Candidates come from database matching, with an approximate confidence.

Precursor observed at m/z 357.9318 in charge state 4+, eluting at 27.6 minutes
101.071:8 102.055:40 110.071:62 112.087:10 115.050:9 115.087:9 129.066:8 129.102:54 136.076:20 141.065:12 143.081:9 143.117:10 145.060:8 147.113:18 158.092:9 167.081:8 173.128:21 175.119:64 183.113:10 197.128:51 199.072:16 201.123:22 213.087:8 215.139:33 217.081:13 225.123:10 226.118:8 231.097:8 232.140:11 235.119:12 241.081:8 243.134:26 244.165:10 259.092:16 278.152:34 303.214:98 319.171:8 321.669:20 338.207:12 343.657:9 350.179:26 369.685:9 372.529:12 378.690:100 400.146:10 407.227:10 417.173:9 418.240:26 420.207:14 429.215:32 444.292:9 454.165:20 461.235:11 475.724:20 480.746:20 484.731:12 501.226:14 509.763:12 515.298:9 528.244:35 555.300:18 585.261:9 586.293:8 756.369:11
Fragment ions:
175.119 → y1 +R
303.214 → y2 +K
418.240 → y3 +D
555.300 → y4 +H
278.152 → y4(2+)
321.669 → y5(2+) +S
350.179 → y6(2+) +G
756.369 → y7 +G
378.690 → y7(2+)
429.215 → y8(2+) +T
243.134 → b2 +EL
158.092 → y1-NH3
369.685 → y7-H2O(2+)
420.207 → y8-H2O(2+)
484.731 → y9-H2O(2+)
528.244 → y10-H2O(2+)
225.123 → b2-H2O
338.207 → b3-H2O
102.055 → a1
215.139 → a2
115.050 → GG internal
145.060 → GS internal
173.128 → IS-CO internal
183.113 → IS-H2O internal
199.072 → SE-H2O internal
201.123 → IS internal
213.087 → ET-H2O internal
217.081 → SE internal
231.097 → ET internal
110.071 → imm(H)
112.087 → imm(R-NH3)
Rank 1: ELISETGGSHDKR 99%
Modifications: none | Explained intensity: 64% | Backbone bonds with an ion: 9 of 12 | Precursor neutral mass: 1427.698 Da

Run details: Organism: Homo sapiens. Sample details: material: lung tissue; clinical group: adjacent non-malignant lung tissue; method: nanoLC-MS/MS, Q Exactive Plus, data-dependent, label-free. The technique used to fragment the peptides was HCD.